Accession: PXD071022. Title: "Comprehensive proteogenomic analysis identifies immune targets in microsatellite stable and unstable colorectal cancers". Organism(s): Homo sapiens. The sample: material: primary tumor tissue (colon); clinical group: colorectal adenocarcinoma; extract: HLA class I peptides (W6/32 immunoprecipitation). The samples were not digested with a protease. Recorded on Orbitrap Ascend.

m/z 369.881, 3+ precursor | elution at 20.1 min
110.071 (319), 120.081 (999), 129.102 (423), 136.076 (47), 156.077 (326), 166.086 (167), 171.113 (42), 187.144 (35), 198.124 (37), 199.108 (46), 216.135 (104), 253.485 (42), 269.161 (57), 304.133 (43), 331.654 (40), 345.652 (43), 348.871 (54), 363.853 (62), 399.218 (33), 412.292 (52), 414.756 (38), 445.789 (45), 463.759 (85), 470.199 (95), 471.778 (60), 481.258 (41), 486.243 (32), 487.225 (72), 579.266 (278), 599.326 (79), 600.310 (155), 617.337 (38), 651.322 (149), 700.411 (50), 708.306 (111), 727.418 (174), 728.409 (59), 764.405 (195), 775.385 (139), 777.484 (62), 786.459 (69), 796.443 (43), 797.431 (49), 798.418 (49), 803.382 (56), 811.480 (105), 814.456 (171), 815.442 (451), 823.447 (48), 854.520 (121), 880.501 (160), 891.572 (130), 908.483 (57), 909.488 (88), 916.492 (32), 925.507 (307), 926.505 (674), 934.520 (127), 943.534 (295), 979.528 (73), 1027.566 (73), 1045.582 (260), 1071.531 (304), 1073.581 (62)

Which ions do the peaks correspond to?
120.081 imm F; 166.086 y1; 198.124 b2-H2O; 199.108 b2-NH3; 216.135 b2; 414.756 b7++; 471.778 b8++; 486.243 int(TRNN); 651.322 y5; 764.405 y6; 811.480 b7-NH3; 979.528 y8

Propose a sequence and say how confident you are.
KSKLTRNNF [99%]